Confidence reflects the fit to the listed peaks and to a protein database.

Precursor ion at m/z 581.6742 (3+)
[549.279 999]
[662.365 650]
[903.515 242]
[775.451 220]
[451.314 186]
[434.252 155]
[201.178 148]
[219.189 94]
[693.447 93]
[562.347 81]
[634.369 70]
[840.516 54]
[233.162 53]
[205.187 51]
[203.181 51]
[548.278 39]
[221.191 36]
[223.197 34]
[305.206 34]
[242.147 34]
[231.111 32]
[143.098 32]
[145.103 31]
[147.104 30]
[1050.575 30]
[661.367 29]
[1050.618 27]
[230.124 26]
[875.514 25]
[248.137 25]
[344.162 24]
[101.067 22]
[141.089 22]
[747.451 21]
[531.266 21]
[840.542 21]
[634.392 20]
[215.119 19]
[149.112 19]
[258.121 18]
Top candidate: (itraq8)-EDIIQFIEK(itraq8) - confident, 99%
Modified residues: an iTRAQ 8-plex tag on the N-terminus and an iTRAQ 8-plex tag on K9; Intensity explained: 75%; Protein: Protein disulfide-isomerase (Ahy_A07g033739, A0A445C9Y8); Observed mass: 1742.001 Da; Stretches of unproven order: I7-E8
Fragment annotation: y1 (451.314), y3 (693.447), y4 (840.516), b1 (434.252), b2 (549.279), b3 (662.365), b4 (775.451), b5 (903.515), b6 (1050.575), y2-H2O (562.347), b2-H2O (531.266), a3 (634.369), a4 (747.451), a5 (875.514), IQ internal (242.147)

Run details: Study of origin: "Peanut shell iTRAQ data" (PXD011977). The sample was prepared from Arachis hypogaea. Sample conditions: run type: fraction series; material: shell; extract: high-pH reversed-phase peptide fraction; itraq channels: mixed treatment conditions. Digestion of the proteins employed trypsin. The instrument was TripleTOF 5600.